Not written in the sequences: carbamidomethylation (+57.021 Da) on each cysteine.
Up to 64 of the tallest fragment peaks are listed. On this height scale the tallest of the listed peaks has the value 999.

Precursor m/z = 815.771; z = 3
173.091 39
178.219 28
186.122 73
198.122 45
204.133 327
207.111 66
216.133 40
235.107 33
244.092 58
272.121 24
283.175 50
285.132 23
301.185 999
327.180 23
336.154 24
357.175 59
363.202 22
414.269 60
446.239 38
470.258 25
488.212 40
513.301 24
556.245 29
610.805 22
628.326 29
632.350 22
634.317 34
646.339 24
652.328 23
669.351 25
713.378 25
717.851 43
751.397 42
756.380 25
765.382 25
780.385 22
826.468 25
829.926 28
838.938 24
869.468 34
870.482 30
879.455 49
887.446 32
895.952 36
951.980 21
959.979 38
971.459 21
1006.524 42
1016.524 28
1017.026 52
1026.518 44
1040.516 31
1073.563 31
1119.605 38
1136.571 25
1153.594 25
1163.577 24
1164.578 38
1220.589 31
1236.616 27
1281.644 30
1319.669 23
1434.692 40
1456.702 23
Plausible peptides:
1. KSFTSTVQFHGVDKLDQIIPGK (99%)
Mods: none | Chemical formula: C111H177N29O33 | Intensity explained: 75% | Taxon: Flavobacterium johnsoniae | Observed mass: 2444.291 Da
Identified fragments: y2-H2O at 186.122 | b2-H2O at 198.122 | y2 at 204.133 | internal SF-CO at 207.111 | b2 at 216.133 | internal SF at 235.107 | internal DQ at 244.092 | internal GVD at 272.121 | y3-H2O at 283.175 | internal FH at 285.132 | y3 at 301.185 | internal SFT at 336.154 | internal LDQ at 357.175 | b3 at 363.202 | y4 at 414.269 | b4-H2O at 446.239 | internal LDQI at 470.258 | b11++ at 610.805 | b6-H2O at 634.317 | b6 at 652.328 | b13++ at 717.851 | b7 at 751.397 | b15-NH3++ at 829.926 | b8 at 879.455 | b16-NH3++ at 887.446 | b16++ at 895.952 | b17++ at 959.979 | b18++ at 1016.524 | b18++ isotope at 1017.026 | b9 at 1026.518 | b10 at 1163.577 | b11 at 1220.589 | b12 at 1319.669 | b13 at 1434.692

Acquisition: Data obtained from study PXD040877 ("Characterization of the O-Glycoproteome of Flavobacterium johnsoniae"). The sample was sourced from Flavobacterium johnsoniae UW101. Enzyme: trypsin. Instrument: Orbitrap Fusion Lumos.